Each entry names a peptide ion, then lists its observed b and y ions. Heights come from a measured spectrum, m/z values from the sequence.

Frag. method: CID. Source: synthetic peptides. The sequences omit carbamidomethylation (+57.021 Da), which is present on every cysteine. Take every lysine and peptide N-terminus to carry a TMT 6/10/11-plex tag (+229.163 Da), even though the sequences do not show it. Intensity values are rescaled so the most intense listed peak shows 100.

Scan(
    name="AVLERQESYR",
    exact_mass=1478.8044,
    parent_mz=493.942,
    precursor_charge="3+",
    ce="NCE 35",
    peakList={653.354: (100, "b9^2+"), 528.306: (82, "b7^2+"), 419.712: (80, "y6^2+"), 571.822: (75, "b8^2+"), 400.276: (67, "b2"), 642.402: (67, "b4"), 425.214: (59, "y3"), 513.360: (50, "b3"), 682.315: (46, "y5"), 399.755: (41, "b5^2+"), 554.257: (32, "y4"), 175.119: (21, "y1"), 590.309: (20, "y9^2+"), 484.233: (19, "y7^2+"), 301.207: (13, "b1"), 463.785: (12, "b6^2+"), 338.182: (9, "y2"), 540.775: (7, "y8^2+"), 341.661: (2, "y5^2+"), 798.503: (2, "b5"), 213.111: (1, "y3^2+"), 1142.637: (1, "b8")}
)

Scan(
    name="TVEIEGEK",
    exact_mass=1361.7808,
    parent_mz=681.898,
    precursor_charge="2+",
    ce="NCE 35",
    peakList={562.340: (100, "y3"), 559.329: (91, "b3"), 672.413: (89, "b4"), 801.456: (77, "b5"), 804.466: (71, "y5"), 933.509: (54, "y6"), 1032.578: (51, "y7"), 376.276: (48, "y1"), 987.520: (41, "b7"), 691.382: (40, "y4"), 331.218: (33, "b1"), 430.286: (25, "b2"), 858.477: (11, "b6"), 402.737: (10, "y5^2+"), 505.318: (10, "y2"), 516.792: (1, "y7^2+")}
)

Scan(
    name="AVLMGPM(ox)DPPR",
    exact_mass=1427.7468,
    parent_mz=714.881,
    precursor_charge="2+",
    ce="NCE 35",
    peakList={1060.537: (100, "b8"), 369.224: (93, "y3"), 644.400: (11, "b4"), 513.360: (7, "b3"), 400.276: (5, "b2"), 785.361: (4, "y7"), 301.207: (3, "b1"), 916.402: (3, "y8"), 1029.486: (3, "y9"), 1128.554: (2, "y10"), 272.172: (1, "y2"), 728.340: (1, "y6"), 945.510: (1, "b7")}
)

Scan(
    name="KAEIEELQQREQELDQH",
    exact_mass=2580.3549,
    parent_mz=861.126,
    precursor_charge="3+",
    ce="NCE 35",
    peakList={1149.621: (100, "b15^2+"), 1213.650: (66, "b16^2+"), 1035.565: (21, "b13^2+"), 1092.107: (17, "b14^2+"), 971.044: (10, "b12^2+"), 579.842: (4, "b6^2+"), 907.015: (4, "b11^2+"), 1029.635: (4, "b5"), 1158.677: (4, "b6"), 636.384: (3, "b7^2+"), 712.350: (3, "y11^2+"), 842.493: (3, "b10^2+"), 898.390: (3, "y7"), 394.258: (2, "b3^2+"), 512.246: (2, "y4"), 515.321: (2, "b5^2+"), 641.289: (2, "y5"), 764.443: (2, "b9^2+"), 776.871: (2, "y12^2+"), 787.508: (2, "b3"), 841.392: (2, "y13^2+"), 1054.491: (2, "y8"), 284.135: (1, "y2"), 399.162: (1, "y3"), 700.414: (1, "b8^2+"), 769.348: (1, "y6"), 1399.820: (1, "b8")}
)

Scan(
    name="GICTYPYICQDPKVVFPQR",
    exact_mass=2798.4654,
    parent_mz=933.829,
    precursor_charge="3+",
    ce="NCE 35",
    peakList={600.377: (100, "y8^2+"), 1600.734: (23, "b11"), 1200.606: (15, "y17^2+"), 824.417: (10, "b5"), 1127.094: (9, "b15^2+"), 1199.746: (8, "y8"), 988.535: (6, "y14^2+"), 1313.184: (5, "b18^2+"), 400.276: (4, "b2"), 547.299: (3, "y4"), 646.367: (3, "y5"), 801.935: (3, "y11^2+"), 858.477: (3, "y12^2+"), 1028.026: (3, "b13^2+"), 1070.067: (3, "y15^2+"), 1084.533: (3, "b7"), 1197.618: (3, "b8"), 1314.773: (3, "y9"), 1602.862: (3, "y11"), 657.890: (2, "y9^2+"), 661.354: (2, "b4"), 721.919: (2, "y10^2+"), 745.436: (2, "y6"), 1120.590: (2, "y16^2+"), 560.306: (1, "b3"), 921.470: (1, "b6"), 1077.560: (1, "b14^2+"), 1257.148: (1, "y18^2+")}
)

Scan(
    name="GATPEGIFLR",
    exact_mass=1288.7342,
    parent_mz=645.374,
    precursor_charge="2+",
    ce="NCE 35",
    peakList={605.377: (100, "y5"), 685.372: (68, "b5"), 855.477: (51, "b7"), 831.472: (48, "y7"), 459.276: (45, "b3"), 742.393: (36, "b6"), 1002.546: (33, "b8"), 1003.557: (27, "y9"), 1115.630: (27, "b9"), 358.229: (24, "b2"), 932.520: (16, "y8"), 287.192: (13, "b1"), 435.271: (5, "y3"), 288.203: (4, "y2"), 416.240: (4, "y7^2+"), 502.282: (4, "y9^2+"), 548.355: (2, "y4"), 734.420: (2, "y6"), 556.329: (1, "b4")}
)

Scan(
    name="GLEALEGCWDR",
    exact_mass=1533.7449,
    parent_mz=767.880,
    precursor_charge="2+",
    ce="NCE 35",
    peakList={693.277: (100, "y5"), 842.482: (95, "b6"), 1360.641: (65, "b10"), 713.440: (61, "b5"), 529.318: (56, "b3"), 1006.441: (53, "y8"), 600.355: (47, "b4"), 1059.534: (22, "b8"), 1135.484: (21, "y9"), 400.276: (20, "b2"), 935.404: (19, "y7"), 822.320: (18, "y6"), 899.504: (18, "b7"), 287.192: (13, "b1"), 1248.568: (10, "y10"), 636.256: (6, "y4"), 1245.614: (6, "b9"), 476.225: (4, "y3"), 290.146: (1, "y2"), 347.142: (1, "y5^2+"), 624.788: (1, "y10^2+")}
)

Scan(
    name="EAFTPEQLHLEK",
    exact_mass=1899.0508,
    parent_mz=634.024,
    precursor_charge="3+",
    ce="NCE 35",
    peakList={618.402: (100, "y3"), 505.318: (87, "y2"), 678.366: (61, "b4"), 755.461: (53, "y4"), 641.835: (45, "b9^2+"), 1145.604: (40, "b8"), 378.234: (38, "y4^2+"), 698.377: (35, "b10^2+"), 376.276: (29, "y1"), 1032.520: (25, "b7"), 762.898: (24, "b11^2+"), 904.461: (20, "b6"), 611.853: (15, "y8^2+"), 577.318: (14, "b3"), 771.430: (9, "y11^2+"), 868.545: (9, "y5"), 434.776: (7, "y5^2+"), 359.213: (5, "b1"), 430.250: (5, "b2"), 498.806: (5, "y6^2+"), 662.377: (4, "y9^2+"), 735.911: (3, "y10^2+"), 1222.699: (2, "y8"), 996.604: (1, "y6")}
)

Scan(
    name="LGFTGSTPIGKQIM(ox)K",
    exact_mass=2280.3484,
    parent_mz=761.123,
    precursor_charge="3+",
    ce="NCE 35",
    peakList={970.058: (100, "y14^2+"), 823.488: (94, "b12^2+"), 880.030: (94, "b13^2+"), 694.939: (74, "y8^2+"), 868.013: (54, "y12^2+"), 893.493: (52, "b7"), 745.462: (46, "y9^2+"), 547.344: (40, "b3"), 589.870: (40, "y6^2+"), 1103.630: (30, "b9"), 376.276: (26, "y1"), 648.392: (26, "b4"), 953.547: (22, "b14^2+"), 343.254: (20, "b1"), 400.276: (20, "b2"), 792.445: (18, "b6"), 941.547: (18, "y13^2+"), 705.413: (16, "b5"), 817.489: (16, "y11^2+"), 1178.733: (14, "y6"), 523.311: (12, "y2"), 636.395: (12, "y3"), 788.978: (8, "y10^2+"), 1160.651: (8, "b10"), 561.359: (6, "y5^2+"), 1388.870: (6, "y8"), 646.412: (4, "y7^2+"), 764.454: (4, "y4"), 1291.817: (2, "y7")}
)

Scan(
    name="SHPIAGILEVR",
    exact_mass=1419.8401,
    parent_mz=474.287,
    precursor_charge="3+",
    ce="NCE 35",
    peakList={757.457: (100, "y7"), 454.261: (97, "b2"), 332.703: (53, "b4^2+"), 574.337: (48, "b9^2+"), 686.420: (38, "y6"), 274.187: (36, "y2"), 453.274: (33, "b7^2+"), 368.221: (31, "b5^2+"), 396.732: (28, "b6^2+"), 484.300: (26, "y9^2+"), 516.314: (24, "y4"), 509.816: (14, "b8^2+"), 403.230: (9, "y3"), 276.161: (7, "b3^2+"), 629.398: (7, "y5"), 175.119: (3, "y1"), 664.398: (3, "b4"), 870.541: (3, "y8"), 227.634: (2, "b2^2+"), 317.202: (2, "b1"), 623.871: (2, "b10^2+"), 792.457: (2, "b6")}
)